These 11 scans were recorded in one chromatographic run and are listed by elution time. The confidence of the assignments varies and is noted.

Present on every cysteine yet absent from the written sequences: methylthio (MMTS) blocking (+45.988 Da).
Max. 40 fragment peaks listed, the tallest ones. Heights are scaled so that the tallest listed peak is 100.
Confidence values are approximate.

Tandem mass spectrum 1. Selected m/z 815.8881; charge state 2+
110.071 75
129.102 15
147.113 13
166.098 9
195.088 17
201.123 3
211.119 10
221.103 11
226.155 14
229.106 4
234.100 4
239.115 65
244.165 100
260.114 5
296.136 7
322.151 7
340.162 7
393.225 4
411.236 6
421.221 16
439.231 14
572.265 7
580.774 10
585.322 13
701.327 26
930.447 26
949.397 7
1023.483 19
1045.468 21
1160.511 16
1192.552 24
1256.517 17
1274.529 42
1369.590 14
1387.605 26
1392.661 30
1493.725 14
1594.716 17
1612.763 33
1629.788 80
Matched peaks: 147.113: y1 +K | 244.165: y2 +P | 930.447: y9 | 1192.552: y11 +FD | 1392.661: y13 +TV | 1493.725: y14 +T | 239.115: b2 +HT | 340.162: b3 +T | 439.231: b4 +V | 701.327: b6 +FD | 1045.468: b9 +NTE | 1274.529: b12 +GGN(deam) | 1387.605: b13 +I | 129.102: y1-H2O | 226.155: y2-H2O | 221.103: b2-H2O | 322.151: b3-H2O | 421.221: b4-H2O | 1256.517: b12-H2O | 1369.590: b13-H2O | 211.119: a2 | 411.236: a4 | 201.123: internal-TV | 110.071: imm(H)
Best match: HTTVFDNTEGGN(deam)IPK - probable, 90%; or HTTVFDN(deam)TEGGNIPK - unlikely, 5%
Too few site-determining ions to place the modification firmly.
Modifications: deamidation on N12; Precursor error: -1.1 ppm; Explained intensity: 70%; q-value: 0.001

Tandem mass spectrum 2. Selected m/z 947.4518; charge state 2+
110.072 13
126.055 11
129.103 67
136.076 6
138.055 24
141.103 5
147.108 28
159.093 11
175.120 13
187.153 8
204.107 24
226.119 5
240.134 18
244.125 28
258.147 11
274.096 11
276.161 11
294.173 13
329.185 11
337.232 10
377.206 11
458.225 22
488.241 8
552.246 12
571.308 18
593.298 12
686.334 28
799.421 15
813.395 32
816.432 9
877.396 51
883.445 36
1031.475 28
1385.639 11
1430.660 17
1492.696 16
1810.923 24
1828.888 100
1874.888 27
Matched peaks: 276.161: y2 +EK | 877.396: y7 | 258.147: b2 +KE | 329.185: b3 +A | 458.225: b4 +E | 571.308: b5 +L | 129.103: y1-H2O | 488.241: y4-CH4SO | 240.134: b2-H2O
Best match: KEAELELAMPVEM(ox)EEK selected as M+2 - probable, 85%
Modifications: oxidation on M13; Explained intensity: 27%; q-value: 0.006

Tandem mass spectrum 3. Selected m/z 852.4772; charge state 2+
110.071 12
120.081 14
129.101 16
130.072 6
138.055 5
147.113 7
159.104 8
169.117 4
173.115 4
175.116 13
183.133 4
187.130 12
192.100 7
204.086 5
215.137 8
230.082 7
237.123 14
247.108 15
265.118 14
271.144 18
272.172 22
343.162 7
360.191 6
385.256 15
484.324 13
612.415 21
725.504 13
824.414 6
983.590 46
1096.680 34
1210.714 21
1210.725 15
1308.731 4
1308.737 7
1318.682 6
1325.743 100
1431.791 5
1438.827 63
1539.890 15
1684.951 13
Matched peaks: 175.116: y1 +R | 272.172: y2 +P | 385.256: y3 +I | 484.324: y4 +V | 612.415: y5 +K | 725.504: y6 +I | 983.590: y8 +EE | 1096.680: y9 +I | 1210.714: y10 +N | 1325.743: y11 +N(deam) | 1438.827: y12 +L | 1539.890: y13 +T | 265.118: b2 +YT | 1318.682: b11 | 247.108: b2-H2O | 360.191: b3-H2O | 237.123: a2 | 215.137: internal-TL | 343.162: internal-LN(deam)N
Best match: YTLN(deam)NIEEIKVIPR selected as M+1 - probable, 90%
Modifications: deamidation on N4; Explained intensity: 71%

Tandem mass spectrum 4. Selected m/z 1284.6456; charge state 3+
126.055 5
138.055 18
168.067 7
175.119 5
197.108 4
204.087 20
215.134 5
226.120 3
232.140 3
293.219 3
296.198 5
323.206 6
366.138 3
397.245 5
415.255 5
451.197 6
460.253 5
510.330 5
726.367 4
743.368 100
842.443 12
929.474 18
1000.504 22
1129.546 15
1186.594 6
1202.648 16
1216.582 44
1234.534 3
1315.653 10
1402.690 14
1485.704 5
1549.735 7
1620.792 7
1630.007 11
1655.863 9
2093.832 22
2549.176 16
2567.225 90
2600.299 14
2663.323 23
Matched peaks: 175.119: y1 +R | 232.140: y2 +G | 460.253: y4 +EV | 743.368: y7 +PGE | 842.443: y8 +V | 929.474: y9 +S | 1000.504: y10 +A | 1129.546: y11 +E | 1216.582: y12 +S | 1315.653: y13 +V | 1402.690: y14 +S | 1549.735: y15 +M(ox) | 2567.225: y24 | 415.255: b4 | 1186.594: b11 | 1655.863: b15 | 2600.299: y25-CH4SO | 296.198: b3-H2O | 397.245: b4-H2O | 510.330: b5-H2O | 226.120: internal-PQ | 323.206: internal-PPK
Best match: VTITLTDVNDNPPKFPQSVYAM(ox)SVSEASVPGEEVGR selected as M+2 - probable, 85%
Modifications: oxidation on M22; Explained intensity: 69%; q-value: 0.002

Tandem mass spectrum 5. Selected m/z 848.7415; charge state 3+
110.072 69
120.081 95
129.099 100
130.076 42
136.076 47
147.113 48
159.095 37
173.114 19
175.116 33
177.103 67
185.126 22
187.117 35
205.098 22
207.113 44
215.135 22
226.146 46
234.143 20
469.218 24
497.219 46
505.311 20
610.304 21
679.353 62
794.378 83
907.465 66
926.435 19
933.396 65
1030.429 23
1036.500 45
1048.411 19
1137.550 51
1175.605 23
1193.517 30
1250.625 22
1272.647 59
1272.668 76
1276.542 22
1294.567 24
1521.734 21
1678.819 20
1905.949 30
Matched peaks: 175.116: y1 +R | 679.353: y6 | 794.378: y7 +N(deam) | 907.465: y8 +I | 1036.500: y9 +E | 1137.550: y10 +T | 1250.625: y11 +L | 933.396: b8 | 1030.429: b9 +P | 1193.517: b10 +Y | 1294.567: b11 +T | 1276.542: b11-H2O | 136.076: imm(Y)
Best match: KEDGWTTDPYTLTEIN(deam)GNLYGR - probable, 90%
Modifications: deamidation on N16; Precursor error: +8.3 ppm; Explained intensity: 35%; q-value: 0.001

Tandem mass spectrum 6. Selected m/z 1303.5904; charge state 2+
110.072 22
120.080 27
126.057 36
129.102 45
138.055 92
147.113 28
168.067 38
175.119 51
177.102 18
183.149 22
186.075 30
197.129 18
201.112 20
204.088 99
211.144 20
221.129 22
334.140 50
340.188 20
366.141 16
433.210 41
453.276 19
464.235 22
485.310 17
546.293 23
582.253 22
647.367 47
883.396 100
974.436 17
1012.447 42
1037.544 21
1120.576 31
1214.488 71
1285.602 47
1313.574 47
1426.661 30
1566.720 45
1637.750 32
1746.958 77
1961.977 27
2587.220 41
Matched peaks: 175.119: y1 +R | 582.253: y4 +YED | 883.396: y7 +PGF | 1012.447: y8 +E | 1214.488: y10 +SD | 1313.574: y11 +V | 1426.661: y12 +I | 974.436: b9 | 1566.720: y14-CH4SO | 1637.750: y15-CH4SO | 221.129: a2 | 334.140: internal-FAD | 340.188: internal-EPL | 120.080: imm(F)
Best match: TFADEPLEAGM(ox)IVSDEPGFYEDR selected as M+2 - probable, 90%
Modifications: oxidation on M11; Explained intensity: 39%; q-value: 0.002

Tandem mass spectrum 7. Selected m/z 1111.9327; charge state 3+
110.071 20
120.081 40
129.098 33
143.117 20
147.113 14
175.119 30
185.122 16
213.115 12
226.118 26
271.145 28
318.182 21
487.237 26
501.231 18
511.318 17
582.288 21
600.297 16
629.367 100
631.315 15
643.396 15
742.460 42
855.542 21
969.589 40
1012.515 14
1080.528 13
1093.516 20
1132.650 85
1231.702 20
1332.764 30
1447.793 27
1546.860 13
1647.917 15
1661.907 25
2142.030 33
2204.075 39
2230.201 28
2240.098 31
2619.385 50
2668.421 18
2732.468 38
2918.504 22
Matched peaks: 175.119: y1 +R | 629.367: y5 | 742.460: y6 +L | 855.542: y7 +L | 969.589: y8 +N | 1132.650: y9 +Y | 1231.702: y10 +V | 1332.764: y11 +T | 1447.793: y12 +D | 1546.860: y13 +V | 1647.917: y14 +T | 2230.201: y19 | 2619.385: y22 +LM(ox)E | 2732.468: y23 +I | 2918.504: y25 +SV | 501.231: b5 | 600.297: b6 +V | 582.288: b6-H2O | 143.117: a2
Best match: AVDQSVILM(ox)EPDKELTVDTVYNLLPTQKR selected as M+2 - confident, 98%
Modifications: oxidation on M9; Explained intensity: 57%; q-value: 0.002

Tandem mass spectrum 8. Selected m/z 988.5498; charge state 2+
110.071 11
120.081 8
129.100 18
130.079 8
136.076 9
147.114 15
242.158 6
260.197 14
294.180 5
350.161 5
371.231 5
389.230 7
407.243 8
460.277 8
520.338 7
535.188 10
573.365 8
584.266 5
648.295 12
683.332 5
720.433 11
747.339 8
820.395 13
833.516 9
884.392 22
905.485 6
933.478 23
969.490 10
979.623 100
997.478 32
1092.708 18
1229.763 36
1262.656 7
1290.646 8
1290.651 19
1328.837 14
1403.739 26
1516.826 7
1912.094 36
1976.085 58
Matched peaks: 147.114: y1 +K | 260.197: y2 +L | 460.277: y4 +AE | 573.365: y5 +L | 979.623: y9 | 1092.708: y10 +L | 1229.763: y11 +H | 1328.837: y12 +V | 535.188: b5 | 747.339: b7 +LV | 884.392: b8 +H | 997.478: b9 +L | 1290.651: b12 +PPV | 1403.739: b13 +I | 1516.826: b14 +L | 371.231: y3-H2O | 584.266: b6-CH4SO | 820.395: b8-CH4SO | 933.478: b9-CH4SO | 969.490: a9 | 1262.656: a12 | 1976.085: precursor | 294.180: internal-PPV | 110.071: imm(H)
Best match: M(ox)SN(deam)GQLVHLPPVILAELK - likely, 80%; or M(ox)SNGQ(deam)LVHLPPVILAELK - unlikely, 15%
Too few site-determining ions to place the modification firmly.

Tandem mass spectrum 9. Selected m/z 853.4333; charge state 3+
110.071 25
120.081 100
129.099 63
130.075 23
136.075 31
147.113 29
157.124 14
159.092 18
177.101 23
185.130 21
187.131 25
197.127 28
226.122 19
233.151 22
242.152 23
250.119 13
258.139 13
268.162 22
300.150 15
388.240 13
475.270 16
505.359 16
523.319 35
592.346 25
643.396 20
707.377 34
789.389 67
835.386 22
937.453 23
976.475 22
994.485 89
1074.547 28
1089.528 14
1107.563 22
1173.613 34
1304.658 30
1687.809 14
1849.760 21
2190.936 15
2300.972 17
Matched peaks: 147.113: y1 +K | 268.162: y4++ +FLQ | 592.346: y5 +G | 707.377: y6 +N(deam) | 937.453: y8 +TE | 994.485: y9 +G | 1107.563: y10 +I | 1074.547: b10 | 1173.613: b11 +V | 1304.658: b12 +M | 976.475: y9-H2O | 197.127: b2-H2O | 185.130: internal-AL | 242.152: internal-LQ | 120.081: imm(F) | 136.075: imm(Y)
Best match: ITALDGKPYDVMFIGTEN(deam)GFLQK - probable, 85%
Modifications: deamidation on N18; Precursor error: +0.3 ppm; Explained intensity: 51%; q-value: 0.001

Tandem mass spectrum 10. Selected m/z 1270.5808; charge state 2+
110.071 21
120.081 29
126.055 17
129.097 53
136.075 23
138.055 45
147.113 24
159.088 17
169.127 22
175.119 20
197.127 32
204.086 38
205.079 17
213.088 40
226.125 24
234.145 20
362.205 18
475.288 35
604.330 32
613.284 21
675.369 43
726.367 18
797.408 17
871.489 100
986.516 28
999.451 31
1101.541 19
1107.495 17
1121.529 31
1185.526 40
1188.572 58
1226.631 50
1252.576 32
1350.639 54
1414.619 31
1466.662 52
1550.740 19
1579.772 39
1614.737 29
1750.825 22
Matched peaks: 147.113: y1 +K | 234.145: y2 +S | 362.205: y3 +Q | 475.288: y4 +L | 604.330: y5 +E | 675.369: y6 +A | 871.489: y8 +PV | 986.516: y9 +D | 1101.541: y10 +D | 1188.572: y11 +S | 1466.662: y13 +DY | 1185.526: y21++ | 197.127: internal-PV | 213.088: internal-DP | 136.075: imm(Y)
Best match: GIGM(ox)WN(deam)GN(deam)LLDYSDDPVAELQSK - likely, 70%; or GIGM(ox)WN(deam)GNLLDYSDDPVAELQSK selected as M+1 - unlikely, 10%; or GIGMW(ox)N(deam)GN(deam)LLDYSDDPVAELQSK - unlikely, 10%

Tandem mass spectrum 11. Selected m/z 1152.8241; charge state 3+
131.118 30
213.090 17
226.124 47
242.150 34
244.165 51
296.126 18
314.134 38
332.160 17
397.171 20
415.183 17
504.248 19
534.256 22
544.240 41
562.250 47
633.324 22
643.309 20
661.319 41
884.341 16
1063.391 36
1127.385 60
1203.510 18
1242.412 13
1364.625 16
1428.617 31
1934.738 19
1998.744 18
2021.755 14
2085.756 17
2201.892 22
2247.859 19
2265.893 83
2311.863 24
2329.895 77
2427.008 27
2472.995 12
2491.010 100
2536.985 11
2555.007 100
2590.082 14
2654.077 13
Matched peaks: 244.165: y2 +PK | 504.248: y4 +ME | 1127.385: y9 | 1242.412: y10 +D | 1998.744: y16 | 2085.756: y17 +S | 2329.895: y19 +PF | 2555.007: y21 +PQ | 2654.077: y22 +V | 242.150: b2 +IQ | 1063.391: y9-CH4SO | 1934.738: y16-CH4SO | 2265.893: y19-CH4SO | 2311.863: y19-H2O | 2491.010: y21-CH4SO | 2536.985: y21-H2O | 2590.082: y22-CH4SO | 296.126: internal-PDT-H2O | 314.134: internal-PDT | 332.160: internal-PFS | 415.183: internal-PDTT | 544.240: internal-PFSPD | 562.250: internal-PDTTF | 661.319: internal-PDTTFV
Best match: IQPDTTFVPQPFSPDM(ox)FHLDPDM(ox)CDMEPK - unlikely, 35%

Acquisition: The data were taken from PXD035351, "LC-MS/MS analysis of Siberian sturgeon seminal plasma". The sample analysed here came from Acipenser baerii. Seminal plasma by double centrifugation, 3 kDa concentration; TCEP reduction, MMTS alkylation, trypsin digestion, HLB desalting; Evosep One with C18 column, Orbitrap Exploris 480 DDA HCD, four MS1 ranges (350-600, 600-800, 800-1400, 350-1400 m/z). Sample details: material: seminal plasma; treatment: LH-RH injection. The protease used was trypsin. The experiment used Orbitrap Exploris 480 as its mass spectrometer.